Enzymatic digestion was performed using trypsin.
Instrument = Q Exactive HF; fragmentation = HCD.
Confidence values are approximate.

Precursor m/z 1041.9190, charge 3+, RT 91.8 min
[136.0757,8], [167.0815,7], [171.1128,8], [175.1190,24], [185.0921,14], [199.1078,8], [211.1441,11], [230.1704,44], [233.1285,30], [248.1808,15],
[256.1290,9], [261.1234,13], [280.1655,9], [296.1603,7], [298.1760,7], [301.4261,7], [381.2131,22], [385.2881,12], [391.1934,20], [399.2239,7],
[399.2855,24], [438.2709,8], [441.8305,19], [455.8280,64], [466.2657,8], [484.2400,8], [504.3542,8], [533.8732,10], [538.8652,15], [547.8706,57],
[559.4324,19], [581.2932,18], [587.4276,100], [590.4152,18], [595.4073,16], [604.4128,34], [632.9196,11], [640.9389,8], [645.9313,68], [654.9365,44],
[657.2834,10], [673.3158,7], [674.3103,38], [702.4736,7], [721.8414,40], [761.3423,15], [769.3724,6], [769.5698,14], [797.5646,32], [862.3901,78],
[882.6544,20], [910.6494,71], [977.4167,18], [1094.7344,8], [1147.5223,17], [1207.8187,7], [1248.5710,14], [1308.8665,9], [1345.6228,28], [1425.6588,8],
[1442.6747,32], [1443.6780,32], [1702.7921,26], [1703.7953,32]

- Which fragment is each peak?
  y1 +R (175.1190), y3 +SE (391.1934), y6 +PGE (674.3103), y7 +S (761.3423), y8 +T (862.3901), y9 +D (977.4167), y11 +GL (1147.5223), y12 +T (1248.5710), y13 +P (1345.6228), y13²⁺ (673.3158), y14 +P (1442.6747), y14²⁺ (721.8414), y16 +PY (1702.7921), b1 +(+229.16)-K(+229.16) (587.4276), b3 +PL (797.5646), b3²⁺ (399.2855), b4 +L (910.6494), b4²⁺ (455.8280), b5²⁺ +P (504.3542), b6 +S (1094.7344), b6²⁺ (547.8706), b7 +L (1207.8187), b7²⁺ (604.4128), b8 +T (1308.8665), b8²⁺ (654.9365), y6-NH3 (657.2834), y14-NH3 (1425.6588), b6-H2O²⁺ (538.8652), b7-H2O²⁺ (595.4073), b8-H2O²⁺ (645.9313), b9-H2O²⁺ (702.4736), a1 (559.4324), a3 (769.5698), a4 (882.6544), internal PS-H2O (167.0815), internal GL (171.1128), internal PS (185.0921), internal PT (199.1078), internal PL (211.1441), internal PY-CO (233.1285), internal PTG (256.1290), internal PY (261.1234), internal LPS-H2O (280.1655), internal PPT (296.1603), internal LPS (298.1760), internal PSLT (399.2239), internal PPTGL (466.2657), internal PTGLD (484.2400), internal PPTGLD (581.2932), immonium Y (136.0757), whole tag (230.1704), y14 M+1 (1443.6780), y16 M+1 (1703.7953)

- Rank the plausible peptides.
  (+229.16)-K(+229.16)PLLPSLTLPYPPTGLDTSPGESER (prob. 99%)

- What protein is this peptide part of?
  Capping protein inhibiting regulator of actin like (Cracdl, E9Q3M9), residues 974 to 998.

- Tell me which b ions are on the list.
  b1, b3, b4, b5, b6, b7 and b8.

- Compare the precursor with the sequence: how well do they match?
  From the calculated m/z, 1041.9162, an error of +2.6 ppm follows.

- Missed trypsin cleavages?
  Zero missed sites.